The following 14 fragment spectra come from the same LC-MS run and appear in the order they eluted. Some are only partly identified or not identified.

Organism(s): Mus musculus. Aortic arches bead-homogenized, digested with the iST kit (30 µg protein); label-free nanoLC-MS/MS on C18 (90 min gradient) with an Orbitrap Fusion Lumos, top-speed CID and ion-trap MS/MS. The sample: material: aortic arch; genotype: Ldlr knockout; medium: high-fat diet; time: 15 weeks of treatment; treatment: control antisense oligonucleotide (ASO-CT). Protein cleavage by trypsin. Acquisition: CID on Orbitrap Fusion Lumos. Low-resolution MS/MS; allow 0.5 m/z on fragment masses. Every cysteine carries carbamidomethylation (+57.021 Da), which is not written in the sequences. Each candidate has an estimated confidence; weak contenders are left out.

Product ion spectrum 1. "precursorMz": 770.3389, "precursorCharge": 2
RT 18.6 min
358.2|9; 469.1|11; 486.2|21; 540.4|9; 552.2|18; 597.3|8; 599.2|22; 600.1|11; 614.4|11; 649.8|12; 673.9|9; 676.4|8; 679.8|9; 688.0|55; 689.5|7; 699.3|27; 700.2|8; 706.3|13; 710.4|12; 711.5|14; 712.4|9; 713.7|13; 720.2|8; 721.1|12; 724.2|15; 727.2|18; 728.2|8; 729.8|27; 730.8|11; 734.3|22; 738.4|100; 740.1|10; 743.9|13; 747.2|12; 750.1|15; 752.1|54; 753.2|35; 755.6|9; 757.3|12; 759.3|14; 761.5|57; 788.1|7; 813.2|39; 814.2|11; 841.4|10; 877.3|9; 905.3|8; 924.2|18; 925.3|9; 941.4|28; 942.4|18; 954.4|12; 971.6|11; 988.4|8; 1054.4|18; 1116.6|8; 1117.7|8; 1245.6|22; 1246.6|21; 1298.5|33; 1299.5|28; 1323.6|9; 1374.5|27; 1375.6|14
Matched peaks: b4-NH3 = 469.1, b4 = 486.2, y4 = 552.2, b5-NH3 = 597.3, b5 = 614.4, y11²⁺ = 706.3, b6-H2O = 727.2, parent-H2O²⁺ = 761.5, b7-H2O = 841.4, b8 = 988.4, y8 = 1054.4
ID: QN[Deamidated]IEKMNEEM[Oxidation]EK
Match probability: 0.30
Alternatives: nothing close

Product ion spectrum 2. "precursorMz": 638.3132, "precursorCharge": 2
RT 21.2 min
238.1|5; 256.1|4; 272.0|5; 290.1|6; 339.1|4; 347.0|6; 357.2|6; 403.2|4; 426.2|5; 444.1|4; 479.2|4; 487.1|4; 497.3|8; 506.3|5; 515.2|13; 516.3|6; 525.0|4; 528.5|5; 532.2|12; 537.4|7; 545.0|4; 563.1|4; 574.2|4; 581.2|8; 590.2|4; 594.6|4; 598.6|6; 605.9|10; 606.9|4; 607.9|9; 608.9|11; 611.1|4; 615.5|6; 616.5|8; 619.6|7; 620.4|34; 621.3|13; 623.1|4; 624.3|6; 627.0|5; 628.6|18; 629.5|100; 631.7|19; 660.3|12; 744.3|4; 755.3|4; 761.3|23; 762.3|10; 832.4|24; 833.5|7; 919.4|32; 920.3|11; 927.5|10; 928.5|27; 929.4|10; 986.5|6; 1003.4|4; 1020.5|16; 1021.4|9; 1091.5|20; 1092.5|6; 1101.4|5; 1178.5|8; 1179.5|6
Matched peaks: b3-H2O = 238.1, b3 = 256.1, y2-H2O = 272.0, y2 = 290.1, b4-H2O = 339.1, b4 = 357.2, y3 = 403.2, b5-H2O = 426.2, b5 = 444.1, b6-H2O = 497.3, b6 = 515.2, b6 M+1 = 516.3, y4 = 532.2, parent-H2O²⁺ = 629.5, y5 = 660.3, y6 = 761.3, y6 M+1 = 762.3, y7 = 832.4, y7 M+1 = 833.5, y8 = 919.4, y8 M+1 = 920.3, b10 = 986.5, y9-NH3 = 1003.4, y9 = 1020.5, y9 M+1 = 1021.4, y10 = 1091.5, y10 M+1 = 1092.5, b11 = 1101.4, y11 = 1178.5, y11 M+1 = 1179.5
ID: PSATSATQELDR
Match probability: 0.99
Alternatives: nothing close
Mass error: +1.2 ppm
Bond coverage: 11 of 11
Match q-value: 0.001
Source protein: Transforming growth factor beta-1-induced transcript 1 protein (Tgfb1i1, Q62219)
Location: 149-160

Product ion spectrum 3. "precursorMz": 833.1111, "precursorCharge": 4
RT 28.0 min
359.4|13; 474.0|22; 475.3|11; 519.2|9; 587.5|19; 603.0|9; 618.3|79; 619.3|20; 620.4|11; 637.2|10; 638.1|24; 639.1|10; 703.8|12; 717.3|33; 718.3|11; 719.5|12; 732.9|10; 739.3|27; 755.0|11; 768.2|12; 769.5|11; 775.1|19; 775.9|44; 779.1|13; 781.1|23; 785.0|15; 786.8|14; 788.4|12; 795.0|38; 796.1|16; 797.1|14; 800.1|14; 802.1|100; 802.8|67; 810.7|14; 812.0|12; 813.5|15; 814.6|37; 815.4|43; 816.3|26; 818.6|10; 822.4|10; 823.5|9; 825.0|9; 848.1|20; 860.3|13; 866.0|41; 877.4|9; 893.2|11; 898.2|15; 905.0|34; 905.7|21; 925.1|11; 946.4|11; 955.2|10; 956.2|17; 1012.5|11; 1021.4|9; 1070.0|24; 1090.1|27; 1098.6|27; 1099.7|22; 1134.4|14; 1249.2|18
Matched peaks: b9²⁺ = 475.3, y6 = 618.3, y6 M+1 = 619.3, b6 = 638.1, b6 M+1 = 639.1, y7 = 717.3, y7 M+1 = 718.3, y23³⁺ = 732.9, y8 = 788.4, b25³⁺ = 814.6, b17-H2O²⁺ = 822.4, y27³⁺ = 866.0, b28³⁺ = 905.0, y21²⁺ = 1012.5, y22²⁺ = 1070.0, y23²⁺ = 1098.6, b11 = 1134.4
ID: HAEQN[Deamidated]GPVDGQGDNPGSQAAEHGADTAVPSDGDK
Match probability: 0.65
Alternatives: HAEQNGPVDGQ[Deamidated]GDNPGSQAAEHGADTAVPSDGDK 0.10; HAEQ[Deamidated]NGPVDGQGDNPGSQAAEHGADTAVPSDGDK 0.05
These differ only in where the modification sits.
Source protein: Heat shock 70 kDa protein 4 (Hspa4, Q61316)
Location: 800-833

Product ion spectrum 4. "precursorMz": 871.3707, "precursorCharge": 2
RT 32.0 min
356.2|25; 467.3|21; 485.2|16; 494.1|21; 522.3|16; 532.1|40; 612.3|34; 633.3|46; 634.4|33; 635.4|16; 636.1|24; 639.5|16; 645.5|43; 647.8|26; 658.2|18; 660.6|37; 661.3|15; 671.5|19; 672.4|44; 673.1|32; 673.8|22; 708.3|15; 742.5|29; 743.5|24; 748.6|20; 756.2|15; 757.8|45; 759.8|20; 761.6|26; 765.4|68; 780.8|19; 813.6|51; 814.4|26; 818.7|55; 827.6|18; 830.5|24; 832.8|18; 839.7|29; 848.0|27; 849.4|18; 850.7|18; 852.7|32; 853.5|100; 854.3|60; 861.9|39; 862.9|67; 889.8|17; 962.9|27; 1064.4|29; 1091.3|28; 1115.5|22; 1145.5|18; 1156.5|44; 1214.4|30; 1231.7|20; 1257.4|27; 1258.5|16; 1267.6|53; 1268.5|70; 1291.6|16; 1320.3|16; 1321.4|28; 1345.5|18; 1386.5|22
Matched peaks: b3 = 356.2, b4-H2O = 467.3, b4 = 485.2, y4 = 532.1, y5 = 633.3, y12²⁺ = 757.8, y7 = 849.4, b9-H2O = 1091.3, y9 = 1156.5, y10 = 1257.4, y10 M+1 = 1258.5, b11 = 1267.6, y11 = 1386.5
ID: NIQETCM[Oxidation]SQ[Deamidated]TGWNR
Match probability: 0.85
Alternatives: nothing close
Mass error: +4.2 ppm
Bond coverage: 8 of 13
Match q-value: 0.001
Source protein: Glucose-6-phosphate 1-dehydrogenase X (G6pdx, Q00612)
Location: 153-166

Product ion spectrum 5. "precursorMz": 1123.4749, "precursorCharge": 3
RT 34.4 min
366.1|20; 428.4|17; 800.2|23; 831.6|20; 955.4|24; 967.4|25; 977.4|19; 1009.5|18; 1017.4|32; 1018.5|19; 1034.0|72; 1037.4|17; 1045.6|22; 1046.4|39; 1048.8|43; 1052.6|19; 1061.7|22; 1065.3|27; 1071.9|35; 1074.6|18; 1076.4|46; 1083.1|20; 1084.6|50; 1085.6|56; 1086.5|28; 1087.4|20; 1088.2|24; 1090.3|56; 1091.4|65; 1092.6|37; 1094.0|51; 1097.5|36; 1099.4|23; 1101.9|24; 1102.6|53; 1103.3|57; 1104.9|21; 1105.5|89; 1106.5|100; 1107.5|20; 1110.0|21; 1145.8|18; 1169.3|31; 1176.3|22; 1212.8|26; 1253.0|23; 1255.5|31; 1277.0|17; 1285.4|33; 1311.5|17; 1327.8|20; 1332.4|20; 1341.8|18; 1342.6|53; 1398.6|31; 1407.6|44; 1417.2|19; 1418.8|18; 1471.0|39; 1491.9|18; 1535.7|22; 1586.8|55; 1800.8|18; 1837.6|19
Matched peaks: b7 = 800.2, y16²⁺ = 955.4, y9 = 977.4, b19-H2O²⁺ = 1045.6, y18²⁺ = 1048.8, y20²⁺ = 1169.3, y21²⁺ = 1212.8, b12-H2O = 1255.5, y23²⁺ = 1285.4, y24²⁺ = 1342.6, y25²⁺ = 1407.6, y28²⁺ = 1586.8
ID: VPTEEEDGSSLEADM[Oxidation]ECPN[Deamidated]QRPTESSDVDK
Match probability: 0.45
Alternatives: VPTEEEDGSSLEADM[Oxidation]ECPNQ[Deamidated]RPTESSDVDK 0.25; VPTEEEDGSSLEADM[Oxidation]ECPNQRPTESSDVDK at M+1 0.05

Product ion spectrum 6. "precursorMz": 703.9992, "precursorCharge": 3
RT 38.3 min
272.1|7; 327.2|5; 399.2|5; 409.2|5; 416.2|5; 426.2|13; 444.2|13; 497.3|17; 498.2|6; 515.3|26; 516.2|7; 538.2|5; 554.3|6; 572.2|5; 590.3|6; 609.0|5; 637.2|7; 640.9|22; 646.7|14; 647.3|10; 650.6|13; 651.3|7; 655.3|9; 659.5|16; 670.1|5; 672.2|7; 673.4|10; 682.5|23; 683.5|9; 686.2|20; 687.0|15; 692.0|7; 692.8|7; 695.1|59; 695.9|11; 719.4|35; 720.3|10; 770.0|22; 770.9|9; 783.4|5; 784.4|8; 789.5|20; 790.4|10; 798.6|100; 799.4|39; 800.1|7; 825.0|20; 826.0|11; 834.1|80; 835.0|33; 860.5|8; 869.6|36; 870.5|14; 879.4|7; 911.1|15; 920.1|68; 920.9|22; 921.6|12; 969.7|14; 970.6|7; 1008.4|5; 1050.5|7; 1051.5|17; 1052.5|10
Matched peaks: b3 = 272.1, y3 = 409.2, b5-H2O = 426.2, b5 = 444.2, b6-H2O = 497.3, b6-H2O M+1 = 498.2, b6 = 515.3, b6 M+1 = 516.2, y4 = 538.2, b7-H2O = 554.3, b7 = 572.2, b13²⁺ = 651.3, b8-H2O = 655.3, b8 = 673.4, y12²⁺ = 719.4, y13²⁺ = 770.0, y14-H2O²⁺ = 789.5, y14²⁺ = 798.6, y15-H2O²⁺ = 825.0, y15²⁺ = 834.1, y16-H2O²⁺ = 860.5, y16²⁺ = 869.6, y17-H2O²⁺ = 911.1, y17²⁺ = 920.1, y18²⁺ = 969.7
ID: TAVTAAGTPCQGWAAQ[Deamidated]EPHR
Match probability: 0.65
Alternatives: TAVTAAGTPCQ[Deamidated]GWAAQEPHR 0.20
These differ only in where the modification sits.
Source protein: Plasminogen (Plg, P20918)
Location: 493-512

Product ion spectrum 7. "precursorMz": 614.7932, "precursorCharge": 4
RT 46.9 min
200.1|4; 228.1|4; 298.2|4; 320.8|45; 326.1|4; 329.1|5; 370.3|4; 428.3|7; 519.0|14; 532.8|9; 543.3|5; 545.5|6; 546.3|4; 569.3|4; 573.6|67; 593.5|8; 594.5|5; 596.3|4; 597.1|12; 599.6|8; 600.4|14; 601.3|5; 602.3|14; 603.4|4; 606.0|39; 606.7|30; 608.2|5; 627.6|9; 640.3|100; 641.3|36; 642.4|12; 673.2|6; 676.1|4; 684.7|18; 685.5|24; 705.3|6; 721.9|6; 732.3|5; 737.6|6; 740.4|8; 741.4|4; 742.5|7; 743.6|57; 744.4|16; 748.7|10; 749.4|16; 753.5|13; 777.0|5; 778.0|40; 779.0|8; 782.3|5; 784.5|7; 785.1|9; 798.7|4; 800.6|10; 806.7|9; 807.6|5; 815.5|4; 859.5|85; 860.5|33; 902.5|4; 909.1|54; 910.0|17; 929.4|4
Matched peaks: y6²⁺ = 320.8, y3 = 329.1, y4 = 428.3, b14³⁺ = 519.0, y5 = 543.3, b15³⁺ = 573.6, b5 = 596.3, b16³⁺ = 606.7, y6 = 640.3, y6 M+1 = 641.3, b14²⁺ = 778.0, b15²⁺ = 859.5, y8 = 902.5, b16²⁺ = 909.1
ID: THIQ[Deamidated]DNHDGTYTVAYVPDVPGR
Match probability: 0.50
Alternatives: THIQDN[Deamidated]HDGTYTVAYVPDVPGR 0.30
These differ only in where the modification sits.

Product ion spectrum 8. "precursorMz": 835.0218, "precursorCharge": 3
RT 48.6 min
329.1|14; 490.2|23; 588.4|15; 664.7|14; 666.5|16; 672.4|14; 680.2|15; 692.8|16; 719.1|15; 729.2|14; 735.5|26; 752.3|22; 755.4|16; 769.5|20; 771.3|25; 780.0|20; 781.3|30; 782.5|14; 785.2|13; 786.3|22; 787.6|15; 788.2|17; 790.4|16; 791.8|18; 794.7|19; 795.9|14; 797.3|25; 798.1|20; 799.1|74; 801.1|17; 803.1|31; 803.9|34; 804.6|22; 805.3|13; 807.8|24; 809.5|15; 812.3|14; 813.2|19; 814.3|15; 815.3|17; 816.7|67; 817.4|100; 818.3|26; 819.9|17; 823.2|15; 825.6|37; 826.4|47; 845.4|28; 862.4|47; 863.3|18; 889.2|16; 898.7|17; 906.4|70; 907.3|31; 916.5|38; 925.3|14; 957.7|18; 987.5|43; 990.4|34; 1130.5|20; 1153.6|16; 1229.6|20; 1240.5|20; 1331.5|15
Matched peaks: y4 = 490.2, b11²⁺ = 588.4, y11²⁺ = 664.7, b13-H2O²⁺ = 666.5, y12²⁺ = 692.8, y14²⁺ = 799.1, y7-NH3 = 845.4, y7 = 862.4, y7 M+1 = 863.3, y16²⁺ = 898.7, b8 = 906.4, b8 M+1 = 907.3, y8 = 990.4, y9 = 1153.6, y10 = 1240.5, b13-H2O = 1331.5
ID: QVFESDEAPDGSSYQDEQDDLK at M+1
Match probability: 0.90
Alternatives: nothing close
Bond coverage: 9 of 21
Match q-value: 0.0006
Source protein: Dedicator of cytokinesis protein 7 (Dock7, Q8R1A4)
Location: 156-177

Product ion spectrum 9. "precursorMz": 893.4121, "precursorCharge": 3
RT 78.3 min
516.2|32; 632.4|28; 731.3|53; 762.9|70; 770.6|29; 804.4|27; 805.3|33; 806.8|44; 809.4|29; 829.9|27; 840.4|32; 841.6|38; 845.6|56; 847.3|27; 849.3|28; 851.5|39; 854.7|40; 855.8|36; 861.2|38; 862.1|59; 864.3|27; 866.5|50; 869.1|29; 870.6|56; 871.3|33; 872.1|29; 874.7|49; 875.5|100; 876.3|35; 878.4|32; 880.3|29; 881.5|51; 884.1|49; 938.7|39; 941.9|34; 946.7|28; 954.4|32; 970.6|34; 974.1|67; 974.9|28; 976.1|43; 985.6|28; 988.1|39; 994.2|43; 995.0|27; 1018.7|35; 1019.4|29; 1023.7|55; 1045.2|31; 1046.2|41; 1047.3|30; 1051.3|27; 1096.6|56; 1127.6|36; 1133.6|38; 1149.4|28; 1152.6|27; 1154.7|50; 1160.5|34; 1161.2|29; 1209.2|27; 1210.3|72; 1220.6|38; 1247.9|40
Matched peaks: y7 = 770.6, y14²⁺ = 809.4, y8 = 841.6, b14²⁺ = 854.7, y9 = 970.6, y17²⁺ = 988.1, b19²⁺ = 1096.6, y10 = 1133.6, y20²⁺ = 1154.7, b21-H2O²⁺ = 1209.2, y11 = 1220.6, y21²⁺ = 1247.9
ID: SPWSMDEN[Deamidated]LM[Oxidation]HISYEAGILENPK
Match probability: 0.80
Alternatives: nothing close

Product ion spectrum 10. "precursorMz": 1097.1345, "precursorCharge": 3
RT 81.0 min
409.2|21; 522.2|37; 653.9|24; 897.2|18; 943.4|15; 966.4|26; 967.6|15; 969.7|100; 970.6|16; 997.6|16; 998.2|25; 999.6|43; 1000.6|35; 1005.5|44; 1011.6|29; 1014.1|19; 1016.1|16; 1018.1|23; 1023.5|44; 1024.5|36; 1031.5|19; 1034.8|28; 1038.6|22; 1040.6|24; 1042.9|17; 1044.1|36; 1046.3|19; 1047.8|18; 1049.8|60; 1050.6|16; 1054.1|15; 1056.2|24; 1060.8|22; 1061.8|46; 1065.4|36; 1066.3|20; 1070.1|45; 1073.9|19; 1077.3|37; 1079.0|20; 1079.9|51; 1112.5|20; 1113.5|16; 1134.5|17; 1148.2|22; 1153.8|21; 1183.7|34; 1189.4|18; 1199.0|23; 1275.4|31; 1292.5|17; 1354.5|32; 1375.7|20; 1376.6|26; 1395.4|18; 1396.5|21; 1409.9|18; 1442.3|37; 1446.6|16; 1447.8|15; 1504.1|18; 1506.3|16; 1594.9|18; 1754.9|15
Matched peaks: y3 = 409.2, y4 = 522.2, y11²⁺ = 653.9, y8 = 966.4, b9-NH3 = 1005.5, y18²⁺ = 1070.1, y19²⁺ or b10-NH3 = 1134.5, y20²⁺ = 1199.0, y22²⁺ = 1354.5, b24-H2O²⁺ = 1375.7, y24²⁺ = 1446.6
ID: AVINGQFYEEN[Deamidated]EDQDDDPNEEESVLSFR
Match probability: 0.30
Alternatives: AVINGQFYEENEDQ[Deamidated]DDDPNEEESVLSFR 0.20; AVIN[Deamidated]GQFYEENEDQDDDPNEEESVLSFR 0.15; AVINGQFYEENEDQDDDPN[Deamidated]EEESVLSFR 0.15
These differ only in where the modification sits.

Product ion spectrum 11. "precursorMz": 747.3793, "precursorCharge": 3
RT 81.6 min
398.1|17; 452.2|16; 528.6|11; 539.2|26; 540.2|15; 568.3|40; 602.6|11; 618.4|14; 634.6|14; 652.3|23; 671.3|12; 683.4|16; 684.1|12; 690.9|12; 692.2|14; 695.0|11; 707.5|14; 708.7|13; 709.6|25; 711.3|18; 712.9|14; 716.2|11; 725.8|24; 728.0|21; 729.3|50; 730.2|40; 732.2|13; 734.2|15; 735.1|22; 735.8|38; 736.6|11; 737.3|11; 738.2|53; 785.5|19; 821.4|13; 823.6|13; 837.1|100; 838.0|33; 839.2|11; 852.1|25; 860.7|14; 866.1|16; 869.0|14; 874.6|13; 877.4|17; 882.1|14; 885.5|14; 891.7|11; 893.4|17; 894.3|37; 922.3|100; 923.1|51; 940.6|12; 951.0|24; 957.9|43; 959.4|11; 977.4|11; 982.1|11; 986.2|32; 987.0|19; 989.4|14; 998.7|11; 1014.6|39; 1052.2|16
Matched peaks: b5 = 398.1, b7 = 568.3, y5 = 618.4, y14²⁺ = 837.1, y7 or b10 = 893.4, y16²⁺ = 922.3, y17²⁺ = 957.9, y18²⁺ = 986.2, y19²⁺ = 1014.6
ID: DPGGAGLPQ[Deamidated]VEVILDCSDRLK
Match probability: 0.35
Alternatives: nothing close

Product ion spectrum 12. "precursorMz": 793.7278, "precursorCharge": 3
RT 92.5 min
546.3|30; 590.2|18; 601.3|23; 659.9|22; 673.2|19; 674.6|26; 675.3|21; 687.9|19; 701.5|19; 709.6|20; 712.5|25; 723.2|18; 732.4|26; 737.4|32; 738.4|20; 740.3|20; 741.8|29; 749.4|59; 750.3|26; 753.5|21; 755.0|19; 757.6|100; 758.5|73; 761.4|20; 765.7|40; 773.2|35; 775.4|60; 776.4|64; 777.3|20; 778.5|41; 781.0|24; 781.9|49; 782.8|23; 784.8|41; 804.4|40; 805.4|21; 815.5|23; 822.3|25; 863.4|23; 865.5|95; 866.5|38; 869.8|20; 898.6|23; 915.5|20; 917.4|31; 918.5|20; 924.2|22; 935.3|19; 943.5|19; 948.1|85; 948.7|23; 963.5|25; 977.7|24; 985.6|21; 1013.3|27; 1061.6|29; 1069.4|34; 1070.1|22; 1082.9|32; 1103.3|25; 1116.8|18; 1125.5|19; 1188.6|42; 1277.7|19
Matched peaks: y4 = 546.3, b5 = 590.2, y10²⁺ = 659.9, y5 = 675.3, y11²⁺ = 709.6, b12²⁺ = 732.4, b6 = 737.4, b6 M+1 = 738.4, y12²⁺ = 757.6, y6 = 804.4, y6 M+1 = 805.4, b7 = 865.5, b7 M+1 = 866.5, y7 = 917.4, y7 M+1 = 918.5, b9 = 1061.6
ID: ALLEYFQPVSQWLEEQN[Deamidated]QR
Match probability: 0.45
Alternatives: ALLEYFQPVSQWLEEQNQ[Deamidated]R 0.25; ALLEYFQPVSQWLEEQ[Deamidated]NQR 0.25
These differ only in where the modification sits.

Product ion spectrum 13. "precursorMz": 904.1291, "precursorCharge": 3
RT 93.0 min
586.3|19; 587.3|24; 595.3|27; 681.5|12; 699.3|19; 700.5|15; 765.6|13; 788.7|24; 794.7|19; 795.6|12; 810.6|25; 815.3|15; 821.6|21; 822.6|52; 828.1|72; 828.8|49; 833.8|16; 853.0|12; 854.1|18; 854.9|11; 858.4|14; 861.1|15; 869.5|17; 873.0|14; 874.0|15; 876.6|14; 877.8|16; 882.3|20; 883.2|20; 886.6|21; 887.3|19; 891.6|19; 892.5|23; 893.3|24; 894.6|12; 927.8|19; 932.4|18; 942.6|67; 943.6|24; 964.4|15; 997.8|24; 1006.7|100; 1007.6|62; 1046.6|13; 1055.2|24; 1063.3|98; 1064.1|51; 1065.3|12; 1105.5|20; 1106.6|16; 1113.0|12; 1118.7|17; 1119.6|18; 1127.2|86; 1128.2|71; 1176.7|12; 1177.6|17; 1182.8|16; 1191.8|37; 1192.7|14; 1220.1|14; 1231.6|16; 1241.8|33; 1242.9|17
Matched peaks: b5 = 586.3, y5 = 595.3, b6 = 699.3, y7 = 765.6, y23³⁺ = 828.1, y16²⁺ = 833.8, y8 = 894.6, y18²⁺ = 942.6, y19²⁺ = 1006.7, y20²⁺ = 1063.3, y21²⁺ = 1127.2, y23²⁺ = 1241.8
ID: DITQQLQSMCVALGASIQ[Deamidated]GLPSHVR
Match probability: 0.80
Alternatives: nothing close

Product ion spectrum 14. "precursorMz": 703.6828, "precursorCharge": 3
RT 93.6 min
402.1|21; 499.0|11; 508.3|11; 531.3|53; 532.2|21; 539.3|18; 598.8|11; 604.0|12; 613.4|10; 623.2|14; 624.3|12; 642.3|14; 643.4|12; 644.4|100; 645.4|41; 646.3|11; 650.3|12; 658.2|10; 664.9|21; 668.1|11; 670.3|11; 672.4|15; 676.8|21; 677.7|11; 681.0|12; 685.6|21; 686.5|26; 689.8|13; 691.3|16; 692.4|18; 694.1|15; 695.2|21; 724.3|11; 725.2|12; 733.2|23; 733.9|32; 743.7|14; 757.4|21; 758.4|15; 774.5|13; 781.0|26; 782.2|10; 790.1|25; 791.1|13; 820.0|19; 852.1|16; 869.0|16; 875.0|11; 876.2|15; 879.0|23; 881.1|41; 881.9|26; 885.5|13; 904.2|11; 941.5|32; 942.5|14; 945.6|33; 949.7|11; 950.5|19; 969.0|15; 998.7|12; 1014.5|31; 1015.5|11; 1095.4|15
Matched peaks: y3 = 402.1, y4 = 531.3, y4 M+1 = 532.2, b5 = 623.2, y5 = 644.4, y5 M+1 = 645.4, y11²⁺ = 664.9, b12²⁺ = 676.8, y6 = 757.4, b14²⁺ = 790.1, y7 = 885.5, y17²⁺ = 998.7, y8 = 1014.5, y8 M+1 = 1015.5, b10 = 1095.4
ID: IN[Deamidated]SCFSANTVEQIIENLR
Match probability: 0.55
Alternatives: INSCFSAN[Deamidated]TVEQIIENLR 0.30
These differ only in where the modification sits.
Source protein: 3-hydroxyisobutyryl-CoA hydrolase, mitochondrial (Hibch, Q8QZS1)
Location: 267-284